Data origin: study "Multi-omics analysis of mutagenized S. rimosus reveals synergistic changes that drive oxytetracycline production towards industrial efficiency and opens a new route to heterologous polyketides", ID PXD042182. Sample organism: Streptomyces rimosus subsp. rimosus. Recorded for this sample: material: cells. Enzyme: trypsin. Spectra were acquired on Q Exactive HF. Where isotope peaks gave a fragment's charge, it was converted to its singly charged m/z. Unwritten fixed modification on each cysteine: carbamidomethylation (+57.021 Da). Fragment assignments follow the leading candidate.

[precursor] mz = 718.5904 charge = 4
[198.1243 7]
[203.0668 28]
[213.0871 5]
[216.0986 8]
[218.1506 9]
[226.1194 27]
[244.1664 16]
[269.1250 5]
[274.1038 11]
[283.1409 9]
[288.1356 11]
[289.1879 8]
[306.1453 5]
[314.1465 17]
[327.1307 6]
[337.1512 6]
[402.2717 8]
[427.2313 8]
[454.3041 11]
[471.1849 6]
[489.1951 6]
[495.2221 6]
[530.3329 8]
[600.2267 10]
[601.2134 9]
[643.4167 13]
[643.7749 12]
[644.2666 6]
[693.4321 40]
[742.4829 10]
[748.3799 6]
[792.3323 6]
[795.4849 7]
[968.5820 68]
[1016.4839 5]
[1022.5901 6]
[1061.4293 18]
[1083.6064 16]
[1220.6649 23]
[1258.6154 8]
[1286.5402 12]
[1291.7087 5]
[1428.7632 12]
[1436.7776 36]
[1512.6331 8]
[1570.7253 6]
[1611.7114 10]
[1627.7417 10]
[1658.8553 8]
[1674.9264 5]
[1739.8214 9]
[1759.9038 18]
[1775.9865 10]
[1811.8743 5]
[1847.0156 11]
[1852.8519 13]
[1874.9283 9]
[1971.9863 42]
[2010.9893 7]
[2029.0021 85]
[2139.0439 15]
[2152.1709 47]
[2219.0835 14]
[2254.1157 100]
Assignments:
- y21+, 2254.12
- y19+, 2029.00
- y9+, 968.58
- y18+, 1971.99
- b2+, 203.07
- internal-PQ, 226.12
- y11+, 1220.66
- y16+, 1759.90
- y10+, 1083.61
- y20-H2O+, 2139.04
- y6+, 643.42
- y13+, 1428.76
- b3+, 274.10
- internal-VLQL, 454.30
- b6-H2O+, 600.23
- y7+, 742.48
- y17+, 1874.93
- b6-NH3+, 601.21
- internal-PQG, 283.14
- y2+, 218.15
- internal-NT, 216.10
- y5+, 530.33
- y3+, 289.19
- y15+, 1658.86
- y4+, 402.27
- internal-PQ-CO, 198.12
- y19-H2O+, 2010.99
- b5+, 489.20
- b5-H2O+, 471.18
- internal-PQGPD, 495.22
- y12+, 1291.71
- internal-PD, 213.09
Putative peptide: SDANTEPQGPDTTEHAHDPEVLQLAAK, probability 0.99
Mods: none; Calculated monoisotopic mass: 2870.3319 Da; Matched intensity: 61%; Cleavages seen: 20 of 26; Organism: Streptomyces rimosus; Neutral mass: 2870.332 Da; Order not shown by the fragments: S1-D2, N4-T5, P7-Q8, T13-E14, P19-E20, A26-K27